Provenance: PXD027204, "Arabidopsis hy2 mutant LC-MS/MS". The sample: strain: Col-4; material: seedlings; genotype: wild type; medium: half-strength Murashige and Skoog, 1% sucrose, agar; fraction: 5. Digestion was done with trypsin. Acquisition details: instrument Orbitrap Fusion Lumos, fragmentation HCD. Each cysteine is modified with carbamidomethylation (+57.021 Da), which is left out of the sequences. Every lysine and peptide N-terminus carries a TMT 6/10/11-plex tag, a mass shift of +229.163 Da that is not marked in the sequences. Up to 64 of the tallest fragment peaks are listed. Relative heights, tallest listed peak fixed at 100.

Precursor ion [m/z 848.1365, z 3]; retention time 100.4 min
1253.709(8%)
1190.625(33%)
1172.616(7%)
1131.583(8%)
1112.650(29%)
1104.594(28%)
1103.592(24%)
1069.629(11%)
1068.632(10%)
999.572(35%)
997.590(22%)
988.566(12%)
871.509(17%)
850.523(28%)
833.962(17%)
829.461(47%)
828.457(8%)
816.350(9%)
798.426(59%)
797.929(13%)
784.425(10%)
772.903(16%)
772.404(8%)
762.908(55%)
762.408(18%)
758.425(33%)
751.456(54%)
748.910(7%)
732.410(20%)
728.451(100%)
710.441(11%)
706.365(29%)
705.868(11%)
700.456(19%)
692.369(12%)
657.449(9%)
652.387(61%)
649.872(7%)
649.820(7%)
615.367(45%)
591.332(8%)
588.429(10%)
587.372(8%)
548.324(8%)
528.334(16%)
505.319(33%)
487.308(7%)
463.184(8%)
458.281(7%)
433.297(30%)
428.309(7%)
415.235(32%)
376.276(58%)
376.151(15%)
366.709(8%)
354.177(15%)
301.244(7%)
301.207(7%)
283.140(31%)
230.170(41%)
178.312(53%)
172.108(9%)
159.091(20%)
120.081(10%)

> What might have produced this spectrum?
VVSQDLQLWLSNTPPSDGK [confident, 99%]

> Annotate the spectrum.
{"immonium W": 159.09, "whole tag": 230.17, "a1": 301.24, "y5(2+)": 366.71, "y1": 376.28, "y6(2+)": 415.24, "b2": 428.31, "y2": 433.30, "y3": 548.32, "y5": 732.41, "b5": 758.43, "y6": 829.46, "b6": 871.51, "b7": 999.57, "b8": 1112.65, "y9": 1131.58}